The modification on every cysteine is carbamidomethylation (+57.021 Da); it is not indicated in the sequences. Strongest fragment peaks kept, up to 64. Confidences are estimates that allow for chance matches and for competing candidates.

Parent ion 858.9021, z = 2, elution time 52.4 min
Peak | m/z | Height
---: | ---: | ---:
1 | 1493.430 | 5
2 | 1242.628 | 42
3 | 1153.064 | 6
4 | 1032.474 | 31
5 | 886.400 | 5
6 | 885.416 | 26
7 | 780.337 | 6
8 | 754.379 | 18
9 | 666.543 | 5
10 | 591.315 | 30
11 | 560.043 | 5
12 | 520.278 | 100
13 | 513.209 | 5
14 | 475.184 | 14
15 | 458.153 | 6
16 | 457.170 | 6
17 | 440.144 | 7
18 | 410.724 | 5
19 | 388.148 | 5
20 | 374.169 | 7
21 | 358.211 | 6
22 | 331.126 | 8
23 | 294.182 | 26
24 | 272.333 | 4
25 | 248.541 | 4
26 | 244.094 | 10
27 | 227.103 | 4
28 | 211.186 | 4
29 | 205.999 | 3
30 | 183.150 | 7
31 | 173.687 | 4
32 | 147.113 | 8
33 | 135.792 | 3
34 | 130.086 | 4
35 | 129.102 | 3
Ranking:
1. GSQDSPIFMYAPEFK (secure, 99%)
Modified residues: none
Elemental formula: C79H113N17O24S
Matched intensity: 75%
Backbone bonds with an ion: 8 of 14
Protein's organism: Homo sapiens
Neutral mass: 1715.790 Da
Order taken from the database: G1-D4, P6-F8, P12-E13
Labelled peaks: 520.278 y(4) | 1242.628 y(10) | 591.315 y(5) | 294.182 y(2) | 885.416 y(7) | 754.379 y(6) | 475.184 b(5) | 244.094 QD internal | 331.126 SQD internal | 147.113 y(1) | 374.169 PEF internal | 457.170 b(5)-H2O | 358.211 PIF internal | 458.153 b(5)-NH3 | 388.148 b(4) | 227.103 PE internal | 130.086 y(1)-NH3 | 129.102 y(1)-H2O

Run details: Material from Homo sapiens was analysed. Fragmentation = HCD.